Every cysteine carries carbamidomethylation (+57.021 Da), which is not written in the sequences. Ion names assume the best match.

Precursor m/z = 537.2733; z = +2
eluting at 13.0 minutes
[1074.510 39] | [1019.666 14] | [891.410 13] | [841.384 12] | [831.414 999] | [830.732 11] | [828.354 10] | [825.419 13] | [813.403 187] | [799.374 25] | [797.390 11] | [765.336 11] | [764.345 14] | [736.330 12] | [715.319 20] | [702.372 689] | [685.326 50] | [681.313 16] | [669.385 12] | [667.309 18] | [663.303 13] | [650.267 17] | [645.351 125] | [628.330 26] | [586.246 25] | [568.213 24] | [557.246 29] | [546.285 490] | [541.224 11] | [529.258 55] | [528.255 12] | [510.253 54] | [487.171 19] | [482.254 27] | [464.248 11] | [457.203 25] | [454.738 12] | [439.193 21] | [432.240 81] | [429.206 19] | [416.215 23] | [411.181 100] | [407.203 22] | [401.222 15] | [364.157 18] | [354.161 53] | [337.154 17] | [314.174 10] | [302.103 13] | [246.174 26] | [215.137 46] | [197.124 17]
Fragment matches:
mz,ion
432.240,y4
546.285,y5
645.351,y6
702.372,y7
831.414,y8
416.215,y8(2+)
528.255,b5
529.258,y5-17
628.330,y6-17
314.174,y6-18(2+)
813.403,y8-18
407.203,y8-18(2+)
354.161,b3-18
411.181,b4-18
510.253,b5-18
681.313,b7-18
215.137,a2
Possible peptides:
1. EIEGVNGEVK (0.99)
Elemental formula: C45H76N12O18 | Precursor error: -7.5 ppm | Explained intensity: 82% | Cleavages seen: 5 of 9 | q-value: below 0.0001 | Protein: Uncharacterized protein (PDIGIT_LOCUS15170, A0A9W4UV03)

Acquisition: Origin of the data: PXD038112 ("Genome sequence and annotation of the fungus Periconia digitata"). Sample origin: Periconia digitata. Recorded for this sample: strain: Y3 (CNCM I-4278); material: mycelium. The digesting enzyme was trypsin. What were the spectra measured on? timsTOF Pro.